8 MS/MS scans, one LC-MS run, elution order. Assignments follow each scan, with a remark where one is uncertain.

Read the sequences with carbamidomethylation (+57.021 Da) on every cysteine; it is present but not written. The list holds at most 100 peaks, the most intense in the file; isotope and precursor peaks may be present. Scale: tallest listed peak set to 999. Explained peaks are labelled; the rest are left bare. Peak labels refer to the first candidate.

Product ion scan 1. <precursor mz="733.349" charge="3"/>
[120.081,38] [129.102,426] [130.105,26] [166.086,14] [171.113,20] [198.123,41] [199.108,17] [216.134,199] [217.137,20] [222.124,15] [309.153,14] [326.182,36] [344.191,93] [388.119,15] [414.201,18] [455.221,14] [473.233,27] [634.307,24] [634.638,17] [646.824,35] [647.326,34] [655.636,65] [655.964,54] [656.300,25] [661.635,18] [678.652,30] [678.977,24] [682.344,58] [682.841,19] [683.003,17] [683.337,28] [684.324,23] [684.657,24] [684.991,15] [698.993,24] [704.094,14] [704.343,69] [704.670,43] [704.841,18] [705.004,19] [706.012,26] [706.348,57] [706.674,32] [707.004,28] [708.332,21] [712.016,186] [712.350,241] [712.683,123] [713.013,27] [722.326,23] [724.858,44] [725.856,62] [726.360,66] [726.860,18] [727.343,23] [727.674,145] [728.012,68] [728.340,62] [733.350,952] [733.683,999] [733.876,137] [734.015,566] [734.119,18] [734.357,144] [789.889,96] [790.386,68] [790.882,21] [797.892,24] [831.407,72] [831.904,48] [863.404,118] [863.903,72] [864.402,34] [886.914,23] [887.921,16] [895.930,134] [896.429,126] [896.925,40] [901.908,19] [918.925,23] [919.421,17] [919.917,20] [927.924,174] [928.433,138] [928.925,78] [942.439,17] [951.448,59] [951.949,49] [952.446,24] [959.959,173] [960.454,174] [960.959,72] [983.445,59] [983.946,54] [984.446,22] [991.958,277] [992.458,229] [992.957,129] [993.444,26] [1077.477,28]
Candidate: no peptide assigned

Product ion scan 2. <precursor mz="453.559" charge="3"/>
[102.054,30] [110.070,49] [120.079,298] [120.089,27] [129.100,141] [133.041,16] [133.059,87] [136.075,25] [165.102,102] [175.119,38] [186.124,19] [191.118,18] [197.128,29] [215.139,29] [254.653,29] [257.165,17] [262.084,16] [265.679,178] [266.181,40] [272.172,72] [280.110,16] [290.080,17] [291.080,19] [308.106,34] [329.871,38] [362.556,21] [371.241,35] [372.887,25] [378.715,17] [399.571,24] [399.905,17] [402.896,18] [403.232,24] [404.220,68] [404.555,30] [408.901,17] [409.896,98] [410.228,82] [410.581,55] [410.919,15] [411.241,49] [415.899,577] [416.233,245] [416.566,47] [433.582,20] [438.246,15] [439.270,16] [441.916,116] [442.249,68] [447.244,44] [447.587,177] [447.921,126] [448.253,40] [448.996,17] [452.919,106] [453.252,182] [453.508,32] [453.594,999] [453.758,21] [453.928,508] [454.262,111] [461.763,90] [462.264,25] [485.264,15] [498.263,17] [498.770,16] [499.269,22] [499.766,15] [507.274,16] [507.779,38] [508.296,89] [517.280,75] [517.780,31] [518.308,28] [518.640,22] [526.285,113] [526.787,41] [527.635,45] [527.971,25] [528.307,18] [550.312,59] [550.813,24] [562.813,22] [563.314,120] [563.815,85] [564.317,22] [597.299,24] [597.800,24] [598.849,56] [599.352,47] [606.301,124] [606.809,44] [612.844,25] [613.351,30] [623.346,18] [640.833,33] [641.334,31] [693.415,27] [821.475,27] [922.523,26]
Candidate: no reliable match

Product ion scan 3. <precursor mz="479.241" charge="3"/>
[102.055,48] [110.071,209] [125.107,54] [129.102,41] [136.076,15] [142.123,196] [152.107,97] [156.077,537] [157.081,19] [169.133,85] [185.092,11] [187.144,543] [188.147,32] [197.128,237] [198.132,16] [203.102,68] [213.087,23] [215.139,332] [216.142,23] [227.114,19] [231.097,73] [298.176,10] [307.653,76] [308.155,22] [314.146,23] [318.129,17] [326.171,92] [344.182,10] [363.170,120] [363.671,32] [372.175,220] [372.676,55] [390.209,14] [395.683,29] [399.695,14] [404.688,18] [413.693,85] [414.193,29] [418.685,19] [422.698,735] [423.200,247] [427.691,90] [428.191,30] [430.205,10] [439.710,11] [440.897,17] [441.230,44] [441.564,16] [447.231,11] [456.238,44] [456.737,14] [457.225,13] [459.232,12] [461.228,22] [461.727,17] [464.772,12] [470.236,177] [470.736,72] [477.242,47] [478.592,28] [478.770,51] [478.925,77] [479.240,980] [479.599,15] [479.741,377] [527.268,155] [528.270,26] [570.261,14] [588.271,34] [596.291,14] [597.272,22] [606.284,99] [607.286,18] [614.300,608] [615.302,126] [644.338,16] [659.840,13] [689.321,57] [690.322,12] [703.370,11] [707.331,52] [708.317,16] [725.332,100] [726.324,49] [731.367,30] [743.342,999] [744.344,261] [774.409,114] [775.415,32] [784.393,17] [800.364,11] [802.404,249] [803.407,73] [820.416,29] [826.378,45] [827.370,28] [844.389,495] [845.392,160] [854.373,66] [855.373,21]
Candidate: no confident match

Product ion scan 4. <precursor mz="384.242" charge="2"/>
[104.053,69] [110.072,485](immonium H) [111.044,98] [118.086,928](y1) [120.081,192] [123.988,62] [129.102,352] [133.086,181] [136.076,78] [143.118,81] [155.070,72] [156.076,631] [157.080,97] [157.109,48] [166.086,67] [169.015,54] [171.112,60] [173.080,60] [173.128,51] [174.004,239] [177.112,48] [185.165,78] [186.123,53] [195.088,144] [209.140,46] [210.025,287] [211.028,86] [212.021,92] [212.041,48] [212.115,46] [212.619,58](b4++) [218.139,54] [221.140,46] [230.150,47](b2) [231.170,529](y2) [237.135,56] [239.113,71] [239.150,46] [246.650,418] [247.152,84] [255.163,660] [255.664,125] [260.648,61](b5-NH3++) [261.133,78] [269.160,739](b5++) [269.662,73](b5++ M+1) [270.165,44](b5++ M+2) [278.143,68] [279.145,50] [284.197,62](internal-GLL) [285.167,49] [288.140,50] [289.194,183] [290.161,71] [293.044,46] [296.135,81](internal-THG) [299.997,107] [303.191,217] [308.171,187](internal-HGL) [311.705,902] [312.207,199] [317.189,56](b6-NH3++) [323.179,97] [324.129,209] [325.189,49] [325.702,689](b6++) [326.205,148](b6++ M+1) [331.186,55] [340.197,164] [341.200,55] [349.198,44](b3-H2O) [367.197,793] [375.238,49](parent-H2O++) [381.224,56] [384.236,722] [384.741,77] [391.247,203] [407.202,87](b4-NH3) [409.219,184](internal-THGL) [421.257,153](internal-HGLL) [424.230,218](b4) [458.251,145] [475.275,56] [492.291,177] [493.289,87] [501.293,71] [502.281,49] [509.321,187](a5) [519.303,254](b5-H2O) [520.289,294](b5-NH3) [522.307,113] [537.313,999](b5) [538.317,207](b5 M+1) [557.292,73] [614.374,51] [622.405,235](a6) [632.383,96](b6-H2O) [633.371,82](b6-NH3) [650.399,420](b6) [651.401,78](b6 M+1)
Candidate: KTHGLLV
Estimated confidence: 75%

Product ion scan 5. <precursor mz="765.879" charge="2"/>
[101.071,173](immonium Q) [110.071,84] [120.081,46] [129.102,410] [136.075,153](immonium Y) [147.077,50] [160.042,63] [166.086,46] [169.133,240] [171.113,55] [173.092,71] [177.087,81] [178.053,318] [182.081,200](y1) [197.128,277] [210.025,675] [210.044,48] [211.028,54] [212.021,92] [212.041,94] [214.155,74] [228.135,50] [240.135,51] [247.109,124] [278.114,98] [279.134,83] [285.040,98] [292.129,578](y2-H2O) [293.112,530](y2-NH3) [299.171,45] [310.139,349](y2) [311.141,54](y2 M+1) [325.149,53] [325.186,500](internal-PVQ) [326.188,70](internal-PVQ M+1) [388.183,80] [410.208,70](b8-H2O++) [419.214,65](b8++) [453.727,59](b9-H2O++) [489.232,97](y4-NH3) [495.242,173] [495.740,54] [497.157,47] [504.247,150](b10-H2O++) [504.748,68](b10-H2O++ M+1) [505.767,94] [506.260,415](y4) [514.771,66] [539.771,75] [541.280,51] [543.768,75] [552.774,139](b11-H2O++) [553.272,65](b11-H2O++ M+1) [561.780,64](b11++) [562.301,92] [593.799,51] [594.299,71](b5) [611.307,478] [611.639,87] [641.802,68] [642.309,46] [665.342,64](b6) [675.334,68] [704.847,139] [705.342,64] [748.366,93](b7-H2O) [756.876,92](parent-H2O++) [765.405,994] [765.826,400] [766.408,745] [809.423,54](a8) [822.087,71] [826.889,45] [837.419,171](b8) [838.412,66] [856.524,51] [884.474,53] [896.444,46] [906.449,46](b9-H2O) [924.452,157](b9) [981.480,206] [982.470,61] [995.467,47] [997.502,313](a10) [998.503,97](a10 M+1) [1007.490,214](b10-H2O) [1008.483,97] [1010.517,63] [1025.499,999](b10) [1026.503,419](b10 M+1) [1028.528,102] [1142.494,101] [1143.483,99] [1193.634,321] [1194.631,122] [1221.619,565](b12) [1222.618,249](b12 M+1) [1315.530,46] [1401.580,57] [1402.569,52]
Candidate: RPPNEATASTPVQY
Estimated confidence: 99%
Chemical formula: C66H103N19O23
Explained intensity: 45%
Taxon: Homo sapiens

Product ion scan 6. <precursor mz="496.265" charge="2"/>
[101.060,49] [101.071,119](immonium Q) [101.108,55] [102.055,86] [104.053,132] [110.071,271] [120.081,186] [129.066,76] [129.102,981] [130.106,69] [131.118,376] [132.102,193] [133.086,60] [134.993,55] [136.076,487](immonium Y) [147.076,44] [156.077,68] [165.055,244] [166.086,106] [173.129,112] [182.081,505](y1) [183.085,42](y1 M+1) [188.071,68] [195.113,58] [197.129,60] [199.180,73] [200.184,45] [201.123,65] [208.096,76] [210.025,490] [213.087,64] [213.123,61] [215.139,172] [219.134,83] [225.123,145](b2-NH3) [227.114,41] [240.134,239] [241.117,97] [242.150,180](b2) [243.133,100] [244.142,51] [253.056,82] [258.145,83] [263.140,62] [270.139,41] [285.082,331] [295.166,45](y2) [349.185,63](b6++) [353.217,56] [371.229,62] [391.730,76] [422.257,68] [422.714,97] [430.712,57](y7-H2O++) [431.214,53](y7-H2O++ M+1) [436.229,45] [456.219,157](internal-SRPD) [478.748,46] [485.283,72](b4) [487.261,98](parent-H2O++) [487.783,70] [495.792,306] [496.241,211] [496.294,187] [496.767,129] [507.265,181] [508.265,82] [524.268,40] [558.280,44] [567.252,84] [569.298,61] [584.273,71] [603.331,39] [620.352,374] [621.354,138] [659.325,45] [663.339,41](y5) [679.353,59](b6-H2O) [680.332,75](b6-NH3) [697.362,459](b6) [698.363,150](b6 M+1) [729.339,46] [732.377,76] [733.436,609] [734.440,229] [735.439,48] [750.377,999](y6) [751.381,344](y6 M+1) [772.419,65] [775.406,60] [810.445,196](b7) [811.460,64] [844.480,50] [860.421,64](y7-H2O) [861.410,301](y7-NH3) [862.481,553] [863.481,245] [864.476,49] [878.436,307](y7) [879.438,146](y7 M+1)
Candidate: LQSRPDLY
Estimated confidence: 98%
Chemical formula: C44H70N12O14
Explained intensity: 34%
Taxon: Homo sapiens

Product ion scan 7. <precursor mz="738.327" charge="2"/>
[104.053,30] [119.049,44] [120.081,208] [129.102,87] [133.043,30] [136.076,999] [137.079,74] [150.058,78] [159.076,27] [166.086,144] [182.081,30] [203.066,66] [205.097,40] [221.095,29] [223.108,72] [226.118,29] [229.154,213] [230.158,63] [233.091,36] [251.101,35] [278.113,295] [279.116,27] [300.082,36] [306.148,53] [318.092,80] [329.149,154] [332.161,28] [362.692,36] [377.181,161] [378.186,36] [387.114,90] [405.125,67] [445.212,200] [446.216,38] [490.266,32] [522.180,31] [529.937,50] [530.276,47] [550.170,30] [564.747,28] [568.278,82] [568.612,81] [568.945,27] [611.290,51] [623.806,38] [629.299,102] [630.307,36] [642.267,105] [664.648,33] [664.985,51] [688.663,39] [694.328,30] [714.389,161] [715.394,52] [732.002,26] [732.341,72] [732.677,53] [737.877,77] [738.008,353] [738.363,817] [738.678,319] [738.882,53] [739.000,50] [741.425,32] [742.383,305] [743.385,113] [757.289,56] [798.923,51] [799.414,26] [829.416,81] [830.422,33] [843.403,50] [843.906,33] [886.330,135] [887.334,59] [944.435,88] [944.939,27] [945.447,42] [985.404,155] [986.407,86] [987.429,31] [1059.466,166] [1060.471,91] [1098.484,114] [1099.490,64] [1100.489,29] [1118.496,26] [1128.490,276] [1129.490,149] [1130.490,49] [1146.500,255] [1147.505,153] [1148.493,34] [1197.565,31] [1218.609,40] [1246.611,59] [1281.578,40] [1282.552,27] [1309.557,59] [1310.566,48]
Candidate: not identified

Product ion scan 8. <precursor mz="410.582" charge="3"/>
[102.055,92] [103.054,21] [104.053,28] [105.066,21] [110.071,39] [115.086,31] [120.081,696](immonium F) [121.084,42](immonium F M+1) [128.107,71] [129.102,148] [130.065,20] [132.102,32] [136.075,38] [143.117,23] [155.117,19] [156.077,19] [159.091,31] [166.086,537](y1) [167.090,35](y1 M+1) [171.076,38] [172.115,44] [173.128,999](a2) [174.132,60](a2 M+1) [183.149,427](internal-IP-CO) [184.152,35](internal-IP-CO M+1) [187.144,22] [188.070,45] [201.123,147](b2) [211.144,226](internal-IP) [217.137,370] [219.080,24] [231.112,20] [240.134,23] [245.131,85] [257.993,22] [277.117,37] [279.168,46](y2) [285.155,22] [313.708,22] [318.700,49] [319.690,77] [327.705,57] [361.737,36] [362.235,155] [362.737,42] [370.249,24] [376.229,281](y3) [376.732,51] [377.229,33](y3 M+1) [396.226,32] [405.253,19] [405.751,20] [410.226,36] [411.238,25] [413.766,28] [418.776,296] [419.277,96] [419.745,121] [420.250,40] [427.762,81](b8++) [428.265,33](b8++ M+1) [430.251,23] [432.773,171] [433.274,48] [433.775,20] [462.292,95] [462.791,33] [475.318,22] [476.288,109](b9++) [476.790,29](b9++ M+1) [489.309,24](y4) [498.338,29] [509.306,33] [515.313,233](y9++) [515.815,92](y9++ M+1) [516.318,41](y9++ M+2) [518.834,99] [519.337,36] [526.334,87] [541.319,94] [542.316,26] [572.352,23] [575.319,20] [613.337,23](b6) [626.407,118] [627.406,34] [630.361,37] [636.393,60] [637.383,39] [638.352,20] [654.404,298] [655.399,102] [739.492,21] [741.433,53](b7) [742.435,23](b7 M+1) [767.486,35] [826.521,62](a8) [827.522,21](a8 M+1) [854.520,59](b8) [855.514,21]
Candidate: SIARGQKIPIF
Estimated confidence: 90%
Chemical formula: C57H96N16O14
Explained intensity: 51%

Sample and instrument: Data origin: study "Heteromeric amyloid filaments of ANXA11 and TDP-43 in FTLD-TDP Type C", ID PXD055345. The sample was sourced from Homo sapiens. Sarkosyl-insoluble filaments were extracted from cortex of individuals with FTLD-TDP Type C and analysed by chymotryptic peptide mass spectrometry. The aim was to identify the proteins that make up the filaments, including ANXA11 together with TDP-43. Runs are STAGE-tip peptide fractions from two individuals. The sample: material: prefrontal cortex, sarkosyl-insoluble filament extract; clinical group: FTLD-TDP type C; extract: sarkosyl-insoluble, chymotrypsin digest; fraction: 2. Proteolysis was carried out with chymotrypsin. These are HCD spectra acquired on Q Exactive Plus.